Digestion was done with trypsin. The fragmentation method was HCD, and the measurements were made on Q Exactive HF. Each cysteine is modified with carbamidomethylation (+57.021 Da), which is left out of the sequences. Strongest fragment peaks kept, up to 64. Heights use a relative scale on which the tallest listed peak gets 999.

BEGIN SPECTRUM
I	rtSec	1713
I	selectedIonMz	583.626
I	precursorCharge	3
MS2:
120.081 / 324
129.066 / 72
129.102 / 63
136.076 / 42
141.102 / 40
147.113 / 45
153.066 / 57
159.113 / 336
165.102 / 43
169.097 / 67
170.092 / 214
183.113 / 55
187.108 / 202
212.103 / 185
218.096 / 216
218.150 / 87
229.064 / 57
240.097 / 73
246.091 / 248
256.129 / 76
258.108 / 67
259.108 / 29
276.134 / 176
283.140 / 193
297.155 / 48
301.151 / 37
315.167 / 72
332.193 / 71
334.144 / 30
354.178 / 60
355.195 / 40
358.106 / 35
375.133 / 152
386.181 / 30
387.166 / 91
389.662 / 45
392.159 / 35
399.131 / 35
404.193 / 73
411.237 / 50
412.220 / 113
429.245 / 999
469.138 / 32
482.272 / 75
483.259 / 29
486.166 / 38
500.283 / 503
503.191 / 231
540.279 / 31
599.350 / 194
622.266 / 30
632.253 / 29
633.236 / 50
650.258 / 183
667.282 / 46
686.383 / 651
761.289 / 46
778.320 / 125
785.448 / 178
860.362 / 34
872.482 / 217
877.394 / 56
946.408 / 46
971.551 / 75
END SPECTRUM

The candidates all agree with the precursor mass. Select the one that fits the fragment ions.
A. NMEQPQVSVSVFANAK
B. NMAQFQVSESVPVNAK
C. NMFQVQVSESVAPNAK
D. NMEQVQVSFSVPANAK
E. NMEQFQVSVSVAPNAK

(E)
How many b and y ions does each candidate match? 6 for A, 4 for B, 8 for C, 9 for D and 16 for E.

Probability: 0.99
What each peak is:
ion	m/z
F immonium	120.081
y1-H2O	129.102
internal AP-CO	141.102
y1	147.113
internal VS-CO	159.113
internal AP	169.097
internal VS	187.108
internal PN	212.103
a2	218.096
y2	218.150
b2-NH3	229.064
internal EQ-H2O	240.097
b2	246.091
internal EQ	258.108
internal QF	276.134
internal APN	283.140
y3-NH3	315.167
y3	332.193
internal APNA	354.178
internal SVAP	355.195
b3-NH3	358.106
b3	375.133
internal QFQ	404.193
y4-H2O	411.237
y4-NH3	412.220
y4	429.245
y5-NH3	483.259
b4-NH3	486.166
y5	500.283
b4	503.191
y6	599.350
a5	622.266
b5-H2O	632.253
b5-NH3	633.236
b5	650.258
y7	686.383
b6-NH3	761.289
b6	778.320
y8	785.448
b7-NH3	860.362
y9	872.482
b7	877.394
b8-H2O	946.408
y10	971.551